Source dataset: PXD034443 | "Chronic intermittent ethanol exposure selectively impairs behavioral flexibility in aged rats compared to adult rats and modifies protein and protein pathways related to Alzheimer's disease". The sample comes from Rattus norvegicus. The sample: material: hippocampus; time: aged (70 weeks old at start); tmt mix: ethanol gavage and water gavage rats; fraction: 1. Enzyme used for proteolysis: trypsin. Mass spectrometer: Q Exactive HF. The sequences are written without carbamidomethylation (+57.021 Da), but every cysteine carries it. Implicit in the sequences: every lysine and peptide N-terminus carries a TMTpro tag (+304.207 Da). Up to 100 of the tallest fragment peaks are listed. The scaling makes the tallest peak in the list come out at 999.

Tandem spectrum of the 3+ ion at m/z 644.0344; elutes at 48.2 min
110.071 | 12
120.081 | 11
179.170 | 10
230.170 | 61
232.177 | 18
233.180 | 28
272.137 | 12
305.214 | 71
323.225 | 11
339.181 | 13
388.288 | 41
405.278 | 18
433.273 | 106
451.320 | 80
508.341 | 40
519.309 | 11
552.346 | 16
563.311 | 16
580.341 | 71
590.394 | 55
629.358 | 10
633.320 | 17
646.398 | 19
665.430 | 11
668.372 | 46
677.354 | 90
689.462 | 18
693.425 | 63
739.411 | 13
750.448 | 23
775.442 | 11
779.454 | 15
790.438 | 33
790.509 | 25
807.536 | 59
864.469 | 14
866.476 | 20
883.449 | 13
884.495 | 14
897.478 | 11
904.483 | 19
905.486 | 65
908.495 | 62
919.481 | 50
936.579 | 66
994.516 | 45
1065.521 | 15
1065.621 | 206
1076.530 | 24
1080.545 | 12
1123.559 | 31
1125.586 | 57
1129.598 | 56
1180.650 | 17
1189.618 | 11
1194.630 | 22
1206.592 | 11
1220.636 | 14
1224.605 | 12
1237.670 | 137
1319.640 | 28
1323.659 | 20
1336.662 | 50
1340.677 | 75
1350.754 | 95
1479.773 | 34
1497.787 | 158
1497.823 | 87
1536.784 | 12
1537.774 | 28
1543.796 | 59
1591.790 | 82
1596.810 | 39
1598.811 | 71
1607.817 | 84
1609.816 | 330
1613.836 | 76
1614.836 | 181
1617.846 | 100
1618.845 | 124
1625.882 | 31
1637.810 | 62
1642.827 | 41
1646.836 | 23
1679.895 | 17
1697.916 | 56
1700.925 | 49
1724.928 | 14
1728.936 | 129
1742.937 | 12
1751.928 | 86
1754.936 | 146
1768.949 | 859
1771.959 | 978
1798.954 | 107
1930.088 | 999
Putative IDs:
* QFLGDEETVRK: 0.99
Molecular formula: C73[13C]14H142N18[15N]4O26
Share of listed intensity explained: 32%
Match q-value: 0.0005
Source protein: Phosphoglycerate mutase 1 (Pgam1, P25113)
Residues: 231-241
Species: Rattus norvegicus
Cleavage: one end was not made by the enzyme
Order not fixed by the main ion series: V9-R10
Interpreted peaks: {"parent": 1930.088, "y(6)": 1065.621, "y(8)": 1237.670, "b(1)": 433.273, "y(9)": 1350.754, "y(10)": 1497.823, "y(1)": 451.320, "b(2)": 580.341, "cleaved tag": 305.214, "y(5)": 936.579, "b(3)": 693.425, "y(4)": 807.536, "y(2)-NH3": 590.394, "b(6)": 994.516, "b(10)": 1479.773, "b(7)": 1123.559, "y(4)-NH3": 790.509, "b(4)": 750.448, "a(1)": 405.278, "y(3)-NH3": 689.462, "y(7)": 1180.650, "b(2)-NH3": 563.311, "a(2)": 552.346, "y(8)-NH3": 1220.636, "b(8)": 1224.605, "b(8)-H2O": 1206.592, "Imm-F": 120.081, "a(3)": 665.430}